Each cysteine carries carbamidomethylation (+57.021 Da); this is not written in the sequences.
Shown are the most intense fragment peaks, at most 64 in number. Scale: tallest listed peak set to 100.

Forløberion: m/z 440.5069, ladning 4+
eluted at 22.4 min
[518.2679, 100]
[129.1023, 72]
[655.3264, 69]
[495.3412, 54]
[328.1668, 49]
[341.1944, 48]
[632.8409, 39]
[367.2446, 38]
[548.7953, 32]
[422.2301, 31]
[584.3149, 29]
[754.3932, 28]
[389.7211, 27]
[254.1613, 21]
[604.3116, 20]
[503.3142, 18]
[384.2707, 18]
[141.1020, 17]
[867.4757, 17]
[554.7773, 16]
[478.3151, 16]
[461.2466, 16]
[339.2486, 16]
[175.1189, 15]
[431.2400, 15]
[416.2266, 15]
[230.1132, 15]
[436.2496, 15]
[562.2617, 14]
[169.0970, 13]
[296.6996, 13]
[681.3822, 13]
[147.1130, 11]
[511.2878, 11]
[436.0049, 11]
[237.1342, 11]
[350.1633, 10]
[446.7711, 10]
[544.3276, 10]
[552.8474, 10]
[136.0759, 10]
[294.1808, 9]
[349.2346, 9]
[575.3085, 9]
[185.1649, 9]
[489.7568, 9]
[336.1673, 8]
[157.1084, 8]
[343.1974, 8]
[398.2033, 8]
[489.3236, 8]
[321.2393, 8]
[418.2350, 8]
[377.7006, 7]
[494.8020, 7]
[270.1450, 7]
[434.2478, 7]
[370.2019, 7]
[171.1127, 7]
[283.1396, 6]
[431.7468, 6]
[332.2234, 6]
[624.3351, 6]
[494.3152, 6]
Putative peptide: RPLKPATQLVHGGTQR
Probability correct: 99%
PTMs: none
Molecular formula: C76H131N27O21
Calculated mass: 1758.0013 Da
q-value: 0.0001
Neutral mass: 1757.998 Da
Peak labels: int(PA-CO) 141.10, y1-H2O 157.11, int(PA) 169.10, y1 175.12, int(TQ) 230.11, b2-NH3 237.13, b2 254.16, int(PAT) 270.15, b5++ 296.70, y6++ 328.17, a3 339.25, int(TQL) 343.20, b3-H2O 349.23, b3 367.24, y7++ 377.70, int(PATQ) 398.20, y12+++ 422.23, y8++ 434.25, precursor-H2O++++ 436.00, precursor-NH3++++ 436.25, b8++ 446.77, y4 461.25, b4-NH3 478.32, y9-NH3++ 489.76, b9-NH3++ 494.80, b4 495.34, b9++ 503.31, int(PATQL) 511.29, y5 518.27, y10++ 548.80, b10++ 552.85, y11-H2O++ 575.31, y11++ 584.31, y12++ 632.84, y6 655.33, y7 754.39, y8 867.48

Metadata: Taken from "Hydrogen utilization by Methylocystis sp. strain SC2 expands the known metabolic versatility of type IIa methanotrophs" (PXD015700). Biological source: Methylocystis hydrogenophila. Sample conditions: strain: SC2; material: cells. Proteolysis was carried out with trypsin. The experiment used Q Exactive as its mass spectrometer.